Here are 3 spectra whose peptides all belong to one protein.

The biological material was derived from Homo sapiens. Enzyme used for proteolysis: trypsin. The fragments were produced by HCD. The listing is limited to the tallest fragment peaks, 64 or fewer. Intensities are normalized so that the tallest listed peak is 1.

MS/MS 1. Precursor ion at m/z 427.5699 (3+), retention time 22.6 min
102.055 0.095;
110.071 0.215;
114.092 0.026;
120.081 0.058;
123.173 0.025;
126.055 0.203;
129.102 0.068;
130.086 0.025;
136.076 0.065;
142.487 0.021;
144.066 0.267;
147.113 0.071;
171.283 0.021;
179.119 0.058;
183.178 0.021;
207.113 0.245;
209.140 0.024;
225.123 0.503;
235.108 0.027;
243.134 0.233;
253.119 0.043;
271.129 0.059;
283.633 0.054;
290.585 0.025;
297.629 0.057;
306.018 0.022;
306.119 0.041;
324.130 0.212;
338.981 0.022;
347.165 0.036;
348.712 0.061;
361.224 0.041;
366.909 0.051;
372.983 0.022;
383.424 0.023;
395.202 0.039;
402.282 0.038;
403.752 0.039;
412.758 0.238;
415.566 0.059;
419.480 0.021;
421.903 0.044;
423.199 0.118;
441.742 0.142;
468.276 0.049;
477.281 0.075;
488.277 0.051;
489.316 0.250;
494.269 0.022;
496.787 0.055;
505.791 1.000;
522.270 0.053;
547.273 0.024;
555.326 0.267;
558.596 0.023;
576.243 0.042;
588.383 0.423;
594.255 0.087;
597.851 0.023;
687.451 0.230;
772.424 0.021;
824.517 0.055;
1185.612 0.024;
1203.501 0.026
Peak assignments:
E immonium 102.055
H immonium 110.071
y_1-H2O+ 129.102
y_1-NH3+ 130.086
a_1+ 144.066
y_1+ 147.113
a_2+ 243.134
b_2-H2O+ 253.119
b_2+ 271.129
b_5++ 297.629
GEH-H2O internal 306.119
GEH internal 324.130
b_6++ 347.165
y_3+ 402.282
y_7-H2O++ 403.752
y_7++ 412.758
VGEH internal 423.199
y_8-H2O++ 468.276
y_8++ 477.281
y_4+ 489.316
y_9-H2O++ 496.787
y_9++ 505.791
y_10++ 555.326
b_5-H2O+ 576.243
y_5+ 588.383
b_5+ 594.255
y_6+ 687.451
y_7+ 824.517
Sequence: (+42.01)-EVGEHVVSVRK - high

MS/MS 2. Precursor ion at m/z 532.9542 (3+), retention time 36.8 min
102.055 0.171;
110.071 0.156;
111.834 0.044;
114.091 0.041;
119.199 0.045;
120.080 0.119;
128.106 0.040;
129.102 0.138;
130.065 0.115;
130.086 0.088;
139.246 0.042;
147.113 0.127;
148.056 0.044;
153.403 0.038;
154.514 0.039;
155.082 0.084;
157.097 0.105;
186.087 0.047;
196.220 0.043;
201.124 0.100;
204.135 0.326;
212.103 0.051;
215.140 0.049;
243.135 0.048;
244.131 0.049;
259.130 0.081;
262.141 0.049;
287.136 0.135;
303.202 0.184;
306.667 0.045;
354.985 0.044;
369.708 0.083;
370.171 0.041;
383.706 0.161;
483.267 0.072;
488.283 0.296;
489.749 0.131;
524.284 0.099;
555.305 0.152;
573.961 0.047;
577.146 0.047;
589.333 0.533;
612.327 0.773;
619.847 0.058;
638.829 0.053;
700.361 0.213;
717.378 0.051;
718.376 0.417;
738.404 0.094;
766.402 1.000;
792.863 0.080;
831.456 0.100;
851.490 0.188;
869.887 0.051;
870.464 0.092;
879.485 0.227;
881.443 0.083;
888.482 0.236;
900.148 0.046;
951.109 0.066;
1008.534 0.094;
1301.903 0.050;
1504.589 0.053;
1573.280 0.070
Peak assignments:
E immonium 102.055
a_1+ 114.091
y_1-H2O+ 129.102
y_1-NH3+ 130.086
y_1+ 147.113
GP internal 155.082
VG internal 157.097
GQ internal 186.087
y_2+ 204.135
GPG internal 212.103
LE-CO internal 215.140
LE internal 243.135
TGQ internal 287.136
y_3+ 303.202
b_5++ 306.667
b_7++ 383.706
y_5+ 488.283
b_4+ 555.305
y_6+ 589.333
b_5+ 612.327
b_12-H2O++ 638.829
y_7-H2O+ 700.361
y_7+ 718.376
a_7+ 738.404
b_7+ 766.402
y_8+ 831.456
a_8+ 851.490
y_9-H2O+ 870.464
b_8+ 879.485
y_9+ 888.482
b_9+ 1008.534
Sequence: (+42.01)-VRAWGPGLETGQVGK - high

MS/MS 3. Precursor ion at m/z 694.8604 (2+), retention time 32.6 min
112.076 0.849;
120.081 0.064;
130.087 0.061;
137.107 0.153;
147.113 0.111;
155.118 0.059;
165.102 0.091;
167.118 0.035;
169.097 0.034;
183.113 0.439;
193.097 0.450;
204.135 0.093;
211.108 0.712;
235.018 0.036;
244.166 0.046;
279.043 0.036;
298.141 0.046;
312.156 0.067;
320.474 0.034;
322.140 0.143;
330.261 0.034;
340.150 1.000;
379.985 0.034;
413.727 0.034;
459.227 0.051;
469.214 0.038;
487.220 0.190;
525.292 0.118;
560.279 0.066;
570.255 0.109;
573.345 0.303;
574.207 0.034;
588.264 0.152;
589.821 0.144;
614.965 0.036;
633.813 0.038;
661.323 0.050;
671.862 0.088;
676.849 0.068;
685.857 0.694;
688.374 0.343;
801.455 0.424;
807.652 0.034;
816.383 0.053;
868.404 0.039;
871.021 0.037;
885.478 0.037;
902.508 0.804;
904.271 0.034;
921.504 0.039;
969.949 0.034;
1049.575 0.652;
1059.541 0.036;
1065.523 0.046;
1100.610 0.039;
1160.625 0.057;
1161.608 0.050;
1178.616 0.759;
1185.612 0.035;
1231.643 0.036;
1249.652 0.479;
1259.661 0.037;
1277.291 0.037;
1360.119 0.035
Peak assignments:
a_1+ 112.076
F immonium 120.081
y_1-NH3+ 130.087
y_1+ 147.113
a_2+ 183.113
b_2-H2O+ 193.097
y_2+ 204.135
b_2+ 211.108
a_3+ 312.156
b_3-H2O+ 322.140
b_3+ 340.150
a_4+ 459.227
b_4-H2O+ 469.214
b_4+ 487.220
y_10++ 525.292
b_5-H2O+ 570.255
y_6+ 573.345
b_5+ 588.264
y_11++ 589.821
precursor-H2O++ 685.857
y_7+ 688.374
y_8+ 801.455
b_7+ 816.383
y_9-NH3+ 885.478
y_9+ 902.508
y_10+ 1049.575
y_11+ 1178.616
y_12-H2O+ 1231.643
y_12+ 1249.652
Sequence: (+42.01)-PAEFTIDARAAGK - high

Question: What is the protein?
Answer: Filamin-C (FLNC, Q14315).